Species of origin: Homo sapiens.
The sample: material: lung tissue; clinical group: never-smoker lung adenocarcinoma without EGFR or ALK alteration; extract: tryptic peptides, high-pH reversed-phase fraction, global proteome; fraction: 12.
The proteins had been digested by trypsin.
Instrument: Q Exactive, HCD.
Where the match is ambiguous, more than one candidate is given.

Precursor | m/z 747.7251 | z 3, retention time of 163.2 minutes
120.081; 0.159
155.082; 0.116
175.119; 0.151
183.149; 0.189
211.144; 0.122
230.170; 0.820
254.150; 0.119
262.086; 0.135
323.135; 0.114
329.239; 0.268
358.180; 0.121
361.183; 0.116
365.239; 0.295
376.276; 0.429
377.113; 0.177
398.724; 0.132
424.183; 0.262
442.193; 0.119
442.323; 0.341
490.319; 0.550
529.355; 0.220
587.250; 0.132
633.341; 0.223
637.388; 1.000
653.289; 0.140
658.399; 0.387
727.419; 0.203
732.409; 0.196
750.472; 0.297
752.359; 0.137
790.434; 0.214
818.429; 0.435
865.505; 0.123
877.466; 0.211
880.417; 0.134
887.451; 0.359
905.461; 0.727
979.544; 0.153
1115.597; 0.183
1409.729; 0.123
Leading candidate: (tmt)-VLSEC(cam)SPLM(ox)NDIFNK(tmt) (confidence 99%)
Mods: a TMT 6/10/11-plex tag on the N-terminus, carbamidomethylation on C5, oxidation on M9 and a TMT 6/10/11-plex tag on K15; Molecular formula: C92[13C]8H163N21[15N]2O30S2; Explained intensity: 75%; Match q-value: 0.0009; Protein: Coatomer subunit beta (COPB1, P53618); Protein's organism: Homo sapiens; Residues whose order the peaks leave open: P7-L8
Explained peaks: immonium F at 120.081 | int. PL-CO at 183.149 | int. PL at 211.144 | tag ion at 230.170 | int. M(ox)N at 262.086 | b1+ at 329.239 | int. PLM(ox) at 358.180 | y1+ at 376.276 | int. SEC(cam) at 377.113 | b2+ at 442.323 | y2+ at 490.319 | b3+ at 529.355 | int. PLM(ox)ND at 587.250 | y3+ at 637.388 | b4+ at 658.399 | y4+ at 750.472 | a5+ at 790.434 | b5+ at 818.429 | y5+ at 865.505 | a6+ at 877.466 | b6-H2O+ at 887.451 | b6+ at 905.461 | y6+ at 979.544 | b8+ at 1115.597